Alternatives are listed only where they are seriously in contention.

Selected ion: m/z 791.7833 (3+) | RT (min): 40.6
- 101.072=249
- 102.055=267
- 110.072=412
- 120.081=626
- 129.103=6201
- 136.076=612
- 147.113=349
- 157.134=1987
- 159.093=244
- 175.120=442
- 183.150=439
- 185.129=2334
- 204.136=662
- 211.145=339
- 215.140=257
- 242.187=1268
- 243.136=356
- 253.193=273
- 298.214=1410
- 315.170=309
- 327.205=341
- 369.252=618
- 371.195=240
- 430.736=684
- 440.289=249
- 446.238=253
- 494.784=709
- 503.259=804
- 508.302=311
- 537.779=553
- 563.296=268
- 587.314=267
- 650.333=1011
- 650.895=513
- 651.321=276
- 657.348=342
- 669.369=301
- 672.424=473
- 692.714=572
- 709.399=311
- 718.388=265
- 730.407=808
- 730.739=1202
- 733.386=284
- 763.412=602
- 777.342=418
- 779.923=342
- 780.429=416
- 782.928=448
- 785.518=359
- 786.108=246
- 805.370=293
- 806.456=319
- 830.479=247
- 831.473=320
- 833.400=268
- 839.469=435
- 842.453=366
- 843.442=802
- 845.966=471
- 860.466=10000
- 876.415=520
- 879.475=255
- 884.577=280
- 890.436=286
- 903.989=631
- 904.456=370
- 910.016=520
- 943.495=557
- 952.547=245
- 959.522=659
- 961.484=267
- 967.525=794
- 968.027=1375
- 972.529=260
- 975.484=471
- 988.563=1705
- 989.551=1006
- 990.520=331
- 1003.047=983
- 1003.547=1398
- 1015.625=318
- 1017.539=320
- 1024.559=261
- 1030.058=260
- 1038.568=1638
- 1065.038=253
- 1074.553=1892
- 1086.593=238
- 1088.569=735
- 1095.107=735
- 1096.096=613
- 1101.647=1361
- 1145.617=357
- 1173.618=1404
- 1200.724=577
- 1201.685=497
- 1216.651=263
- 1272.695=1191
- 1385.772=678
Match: ALIAADKFEDVVLKPLFGNQGK, 99%
Calculated mass: 2372.3104 Da; Mass error: +7.4 ppm; Species: Methanococcus maripaludis; Stretches of unproven order: A1-L2, N19-Q20
Fragment assignments: 147.113 (y1) | 204.136 (y2) | 446.238 (y4) | 503.259 (y5) | 650.333 (y6) | 763.412 (y7) | 860.466 (y8) | 430.736 (y8++) | 988.563 (y9) | 494.784 (y9++) | 1101.647 (y10) | 1200.724 (y11) | 845.966 (y15++) | 910.016 (y16++) | 967.525 (y17++) | 1003.047 (y18++) | 1038.568 (y19++) | 692.714 (y19+++) | 1095.107 (y20++) | 730.407 (y20+++) | 185.129 (b2) | 298.214 (b3) | 369.252 (b4) | 440.289 (b5) | 830.479 (b8) | 959.522 (b9) | 1074.553 (b10) | 537.779 (b10++) | 1173.618 (b11) | 587.314 (b11++) | 1272.695 (b12) | 1385.772 (b13) | 129.103 (y1-H2O) | 315.170 (y3-NH3) | 843.442 (y8-NH3) | 1030.058 (y19-NH3++) | 1086.593 (y20-NH3++) | 157.134 (a2) | 786.108 (precursor-NH3+++) | 183.150 (PL-CO internal) | 211.145 (PL internal) | 242.187 (LK internal) | 371.195 (IAAD internal) | 101.072 (Imm-Q) | 102.055 (Imm-E) | 120.081 (Imm-F) | 730.739 (y20+++ isotope) | 968.027 (y17++ isotope) | 1003.547 (y18++ isotope)

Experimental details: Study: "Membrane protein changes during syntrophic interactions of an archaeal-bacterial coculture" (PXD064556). Species in the dataset: Nitratidesulfovibrio vulgaris str. Hildenborough and Methanococcus maripaludis S2. Experimental condition: material: whole cells; medium: CCMA medium, anaerobic, 37 °C; time: stationary phase. Protein cleavage by trypsin. MS instrument: Orbitrap Exploris 480 | fragmentation: HCD.